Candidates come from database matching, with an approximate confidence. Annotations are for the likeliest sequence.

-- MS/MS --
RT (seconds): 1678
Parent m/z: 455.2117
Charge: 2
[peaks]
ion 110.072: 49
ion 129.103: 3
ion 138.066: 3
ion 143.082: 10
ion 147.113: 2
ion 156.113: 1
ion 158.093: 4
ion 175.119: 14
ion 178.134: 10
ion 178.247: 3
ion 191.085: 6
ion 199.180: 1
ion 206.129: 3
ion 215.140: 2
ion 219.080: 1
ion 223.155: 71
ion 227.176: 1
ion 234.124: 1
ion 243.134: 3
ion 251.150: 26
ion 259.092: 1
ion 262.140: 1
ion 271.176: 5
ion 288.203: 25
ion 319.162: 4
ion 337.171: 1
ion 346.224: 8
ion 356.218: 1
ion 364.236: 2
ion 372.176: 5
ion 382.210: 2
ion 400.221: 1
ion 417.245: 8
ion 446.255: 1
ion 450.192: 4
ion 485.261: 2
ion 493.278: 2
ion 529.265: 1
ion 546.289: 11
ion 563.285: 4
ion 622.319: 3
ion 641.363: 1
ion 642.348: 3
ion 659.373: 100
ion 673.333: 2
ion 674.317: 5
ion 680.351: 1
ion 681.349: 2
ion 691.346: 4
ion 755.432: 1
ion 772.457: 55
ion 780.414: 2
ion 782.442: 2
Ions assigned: 191.085 -> a2; 674.317 -> y6-NH3; 319.162 -> y3; 563.285 -> y5; 691.346 -> y6; 129.103 -> y1-H2O; 673.333 -> y6-H2O; 147.113 -> y1; 262.140 -> y2; 337.171 -> y6-H2O++; 219.080 -> b2
Top candidate: SMQLMGDK
Match probability: 90%
Could also be: none
Modified residues: none | Mass error: -0.8 ppm | Bonds covered: 5 of 7 | Stretches of unproven order: S1-M2, L4-M5
Apparently also in the isolation window: HILEELR, 2+, precursor 455.26. Ions: 175.119 -> y1; 251.150 -> b2; 288.203 -> y2; 364.236 -> b3; 417.245 -> y3; 493.278 -> b4; 546.289 -> y4; 622.319 -> b5; 659.373 -> y5; 772.457 -> y6

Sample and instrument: Species: Moorella thermoacetica ATCC 39073. Experimental condition: strain: ATCC 39073. Proteins were cut into peptides with trypsin. The instrument in this experiment was Orbitrap Fusion Lumos; ions were fragmented by HCD.